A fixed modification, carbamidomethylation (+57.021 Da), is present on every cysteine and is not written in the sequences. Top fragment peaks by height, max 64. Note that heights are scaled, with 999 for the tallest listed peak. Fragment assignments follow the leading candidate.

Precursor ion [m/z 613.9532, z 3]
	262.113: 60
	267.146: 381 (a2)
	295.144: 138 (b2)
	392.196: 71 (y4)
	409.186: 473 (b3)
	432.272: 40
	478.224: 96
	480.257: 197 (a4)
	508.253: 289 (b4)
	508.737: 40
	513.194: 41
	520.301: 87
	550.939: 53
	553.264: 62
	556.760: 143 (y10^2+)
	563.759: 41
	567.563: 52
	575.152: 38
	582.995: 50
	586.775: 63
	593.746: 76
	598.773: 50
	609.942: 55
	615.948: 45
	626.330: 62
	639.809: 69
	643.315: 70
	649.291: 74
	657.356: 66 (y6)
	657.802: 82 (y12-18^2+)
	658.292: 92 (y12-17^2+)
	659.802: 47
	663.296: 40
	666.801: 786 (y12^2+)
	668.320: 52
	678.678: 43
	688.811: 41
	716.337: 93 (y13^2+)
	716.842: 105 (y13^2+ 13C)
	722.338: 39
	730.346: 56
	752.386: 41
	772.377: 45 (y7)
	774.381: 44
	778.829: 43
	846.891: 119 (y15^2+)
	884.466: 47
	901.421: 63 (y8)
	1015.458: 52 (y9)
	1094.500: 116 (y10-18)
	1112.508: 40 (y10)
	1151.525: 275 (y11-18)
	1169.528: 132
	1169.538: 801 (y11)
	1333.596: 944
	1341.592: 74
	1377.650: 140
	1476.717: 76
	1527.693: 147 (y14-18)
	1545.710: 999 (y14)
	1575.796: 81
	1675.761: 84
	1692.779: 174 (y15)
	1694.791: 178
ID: FFNVYGPNEDHKGGMK
Chance of being right: 0.99
Also possible: -
Mods: none
Chemical formula: C83H118N22O24S
Theoretical neutral mass: 1838.8410 Da
Precursor mass error: -1.8 ppm
Intensity explained: 63%
Bond coverage: 11 of 15
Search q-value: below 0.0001
From protein: ADP-L-glycero-D-manno-heptose-6-epimerase (hldD, A0A0H3C831)
Precursor neutral mass: 1838.838 Da
Residues whose order the peaks leave open: H11-K12, G13-K16

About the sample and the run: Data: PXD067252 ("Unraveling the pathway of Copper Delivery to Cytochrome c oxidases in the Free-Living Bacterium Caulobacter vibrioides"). Sample from Caulobacter vibrioides NA1000. Recorded for this sample: strain: NA1000; material: whole cells. Digestion: trypsin. The data come from timsTOF Pro.